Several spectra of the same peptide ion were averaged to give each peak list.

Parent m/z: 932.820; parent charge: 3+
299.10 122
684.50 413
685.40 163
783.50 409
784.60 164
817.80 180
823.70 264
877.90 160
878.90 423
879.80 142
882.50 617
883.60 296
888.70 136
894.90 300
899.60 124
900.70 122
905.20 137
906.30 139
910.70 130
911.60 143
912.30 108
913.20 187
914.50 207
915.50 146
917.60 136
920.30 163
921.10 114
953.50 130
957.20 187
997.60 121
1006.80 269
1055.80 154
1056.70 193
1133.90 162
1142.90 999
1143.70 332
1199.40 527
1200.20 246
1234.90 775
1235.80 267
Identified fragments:
m/z 684.50: y6
m/z 783.50: y7
m/z 882.50: y8
m/z 953.50: y9
m/z 878.90: y26 3+
m/z 299.10: a2
m/z 685.40: y6 13C
m/z 784.60: y7 13C
Proposed peptides:
1. YYALCGFGGVLSCGLTHTAVVPLDLVK | fairly confident
PTMs: none
Formula: C129H202N30O35S2
Monoisotopic mass: 2795.4390 Da
Protein's organism: Rattus norvegicus

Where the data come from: The sample was prepared from Rattus norvegicus. The peptide ions were fragmented by CID. Fragment masses are of low resolution, good to about 0.5 m/z.